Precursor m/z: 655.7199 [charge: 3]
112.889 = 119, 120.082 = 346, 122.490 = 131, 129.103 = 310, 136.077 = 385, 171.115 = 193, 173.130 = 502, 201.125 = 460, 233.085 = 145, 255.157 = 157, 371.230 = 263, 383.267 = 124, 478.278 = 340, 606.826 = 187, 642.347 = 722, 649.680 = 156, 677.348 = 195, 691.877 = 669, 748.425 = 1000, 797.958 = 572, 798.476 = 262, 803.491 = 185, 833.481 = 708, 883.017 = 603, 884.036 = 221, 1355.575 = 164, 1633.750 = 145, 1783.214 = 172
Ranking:
- TVVAVLVAAADAVSAARPGAR - 90%
Mods: none
Theoretical neutral mass: 1964.1167 Da
Error: +10.8 ppm
Intensity explained: 67%
Backbone bonds with an ion: 8 of 20
Ions assigned: 171.12 int VA | 173.13 a2 | 201.13 b2 | 371.23 b4 | 383.27 int VAVL | 478.28 y10 2+ | 606.83 y13 2+ | 642.35 y14 2+ | 691.88 y15 2+ | 748.43 y16 2+ | 797.96 y17 2+ | 833.48 y18 2+ | 883.02 y19 2+

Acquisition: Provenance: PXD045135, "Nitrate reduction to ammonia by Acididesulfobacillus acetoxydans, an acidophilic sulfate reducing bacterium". The sample analysed here came from Acididesulfobacillus acetoxydans. Conditions of this sample: strain: DSM 29876; material: cells; medium: anoxic basal medium with glycerol and yeast extract; time: mid-exponential phase; treatment: nitrate as electron acceptor (20 mM nitrate). The sample was digested using trypsin. The instrument in this experiment was Orbitrap Exploris 480; ions were fragmented by HCD.